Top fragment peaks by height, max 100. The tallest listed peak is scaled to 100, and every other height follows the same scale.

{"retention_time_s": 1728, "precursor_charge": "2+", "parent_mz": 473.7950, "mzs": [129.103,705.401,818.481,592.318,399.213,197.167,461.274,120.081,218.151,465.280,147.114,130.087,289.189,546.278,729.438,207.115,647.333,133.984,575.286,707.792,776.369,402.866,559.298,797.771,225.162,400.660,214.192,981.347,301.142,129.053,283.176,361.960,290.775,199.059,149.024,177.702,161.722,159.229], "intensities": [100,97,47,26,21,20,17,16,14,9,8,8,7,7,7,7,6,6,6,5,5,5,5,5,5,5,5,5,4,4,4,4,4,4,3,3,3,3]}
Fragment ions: y_1-H2O = 129.10; y_1-NH3 = 130.09; y_1 = 147.11; a_2 = 214.19; y_2 = 218.15; b_2-NH3 = 225.16; y_3 = 289.19; y_5 = 461.27; parent-NH3^2 = 465.28; y_6-NH3 = 575.29; y_6 = 592.32; y_7 = 705.40; b_7 = 729.44; y_8 = 818.48
Leading candidate: KIIMTAAAK
Probability correct: 0.99
Modified residues: none
Molecular formula: C42H79N11O11S
Error: +7.7 ppm
Intensity explained: 70%
Bond coverage: 7 of 8
Species: Homo sapiens

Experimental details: The sample originates from Homo sapiens. Fragmented by HCD.